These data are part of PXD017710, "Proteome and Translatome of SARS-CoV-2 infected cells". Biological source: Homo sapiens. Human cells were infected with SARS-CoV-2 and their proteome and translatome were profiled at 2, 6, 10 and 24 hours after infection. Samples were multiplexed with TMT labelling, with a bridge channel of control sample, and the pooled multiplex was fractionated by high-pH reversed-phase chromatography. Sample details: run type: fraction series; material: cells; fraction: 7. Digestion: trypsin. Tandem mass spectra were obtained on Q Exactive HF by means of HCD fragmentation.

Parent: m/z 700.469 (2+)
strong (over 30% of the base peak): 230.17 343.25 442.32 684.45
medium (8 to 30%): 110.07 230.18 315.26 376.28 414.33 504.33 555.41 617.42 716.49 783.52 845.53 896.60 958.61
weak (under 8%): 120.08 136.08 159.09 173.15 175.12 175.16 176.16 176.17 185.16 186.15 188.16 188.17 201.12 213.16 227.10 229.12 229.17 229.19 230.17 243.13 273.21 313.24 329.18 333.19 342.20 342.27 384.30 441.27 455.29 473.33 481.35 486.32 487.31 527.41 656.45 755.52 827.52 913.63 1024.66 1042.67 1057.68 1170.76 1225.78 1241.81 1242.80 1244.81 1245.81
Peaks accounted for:
internal VL-CO: 185.16
internal EV-CO: 201.12
internal VL: 213.16
internal EV: 229.12
whole tag: 230.17
internal LE: 243.13
a(1): 315.26
internal VLE: 342.20
b(1): 343.25
y(1): 376.28
a(2): 414.33
internal VLEV: 441.27
b(2): 442.32
internal LEVL: 455.29
y(2)-H2O: 486.32
y(2)-NH3: 487.31
y(2): 504.33
a(3): 527.41
b(3): 555.41
y(3): 617.42
a(4): 656.45
b(4): 684.45
y(4): 716.49
a(5): 755.52
b(5): 783.52
y(5)-H2O: 827.52
y(5): 845.53
b(6): 896.60
y(6): 958.61
b(7): 1024.66
y(7): 1057.68
Rank 1: [+229.1629]-LVLEVLQK[+229.1629]
Estimated confidence: very high
Other contenders: none
PTMs: a TMT 6/10/11-plex tag on the N-terminus and a TMT 6/10/11-plex tag on K8 | Monoisotopic mass: 1398.9216 Da | Matched intensity: 79% | Backbone bonds with an ion: 7 of 7 | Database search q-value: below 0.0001 | Organism: Homo sapiens | Measured neutral mass: 1398.923 Da